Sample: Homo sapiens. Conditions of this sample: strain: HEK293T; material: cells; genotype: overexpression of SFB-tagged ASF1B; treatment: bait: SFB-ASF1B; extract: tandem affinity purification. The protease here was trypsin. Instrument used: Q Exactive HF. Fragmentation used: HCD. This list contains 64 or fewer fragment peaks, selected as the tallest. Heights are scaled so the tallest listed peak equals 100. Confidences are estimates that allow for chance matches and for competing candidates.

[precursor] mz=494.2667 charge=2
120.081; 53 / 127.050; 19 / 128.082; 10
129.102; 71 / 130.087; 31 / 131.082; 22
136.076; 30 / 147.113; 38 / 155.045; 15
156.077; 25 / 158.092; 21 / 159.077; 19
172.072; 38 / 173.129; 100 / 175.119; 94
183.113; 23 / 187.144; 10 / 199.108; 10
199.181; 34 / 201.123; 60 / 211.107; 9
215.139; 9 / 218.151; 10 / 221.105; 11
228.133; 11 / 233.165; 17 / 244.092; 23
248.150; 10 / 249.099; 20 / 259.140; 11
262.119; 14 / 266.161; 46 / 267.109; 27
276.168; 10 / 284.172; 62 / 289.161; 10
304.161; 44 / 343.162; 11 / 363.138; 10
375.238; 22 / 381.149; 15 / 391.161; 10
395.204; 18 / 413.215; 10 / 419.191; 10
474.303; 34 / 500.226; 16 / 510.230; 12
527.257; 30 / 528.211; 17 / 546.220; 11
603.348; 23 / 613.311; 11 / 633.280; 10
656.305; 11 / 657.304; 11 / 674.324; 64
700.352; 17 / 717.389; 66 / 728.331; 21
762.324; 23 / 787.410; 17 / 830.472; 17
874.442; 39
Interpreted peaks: 120.081: imm(F), 129.102: y1-H2O, 130.087: y1-NH3, 147.113: y1, 173.129: a2, 183.113: b2-H2O, 201.123: b2, 266.161: y2-H2O, 284.172: y2, 381.149: int NEH, 391.161: int FNE, 395.204: y3-H2O, 413.215: y3, 510.230: y4-NH3, 527.257: y4, 657.304: y5-NH3, 674.324: y5, 787.410: y6, 874.442: y7
Peptide: ISIFNEHK
Confidence: secure, 99%
Not ruled out: none close
Molecular formula: C45H70N12O13
Theoretical neutral mass: 986.5185 Da
Share of listed intensity explained: 44%
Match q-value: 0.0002
Protein match: Chromatin assembly factor 1 subunit B (CHAF1B, Q13112)
Location: 164-171
Probably mixed in: SAINEVVTR/2 at m/z 494.78, with 159.077: b2, 175.119: y1, 276.168: y2, 375.238: y3, 474.303: y4, 603.348: y5, 717.389: y6, 830.472: y7